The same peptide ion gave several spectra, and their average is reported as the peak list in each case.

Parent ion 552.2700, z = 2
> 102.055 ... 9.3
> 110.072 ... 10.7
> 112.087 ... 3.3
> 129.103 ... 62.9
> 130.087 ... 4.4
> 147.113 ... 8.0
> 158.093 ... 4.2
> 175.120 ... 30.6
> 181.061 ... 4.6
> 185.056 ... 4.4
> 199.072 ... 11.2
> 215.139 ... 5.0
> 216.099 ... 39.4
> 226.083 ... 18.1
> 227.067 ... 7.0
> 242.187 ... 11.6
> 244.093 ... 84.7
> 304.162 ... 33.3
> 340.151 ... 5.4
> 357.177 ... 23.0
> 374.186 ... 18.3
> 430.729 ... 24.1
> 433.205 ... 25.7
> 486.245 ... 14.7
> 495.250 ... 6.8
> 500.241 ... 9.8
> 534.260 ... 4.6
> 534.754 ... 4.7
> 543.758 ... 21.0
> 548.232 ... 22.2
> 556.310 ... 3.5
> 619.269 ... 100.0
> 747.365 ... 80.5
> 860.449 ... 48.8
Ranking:
1. NELKADEER | 99%
Molecular formula: C44H74N14O19
Explained intensity: 83%
Peak assignments:
- 102.055: imm E
- 112.087: imm R-NH3
- 158.093: y1-NH3
- 175.120: y1
- 216.099: a2
- 226.083: b2-H2O
- 227.067: b2-NH3
- 242.187: int. LK
- 244.093: b2
- 304.162: y2
- 340.151: b3-NH3
- 357.177: b3
- 374.186: y6²⁺
- 430.729: y7²⁺
- 433.205: y3
- 486.245: y8-H2O²⁺
- 495.250: y8²⁺
- 543.758: precursor-NH3²⁺
- 548.232: y4
- 556.310: b5
- 619.269: y5
- 747.365: y6
- 860.449: y7

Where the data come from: Taxonomy: Escherichia coli. The fragments were produced by HCD.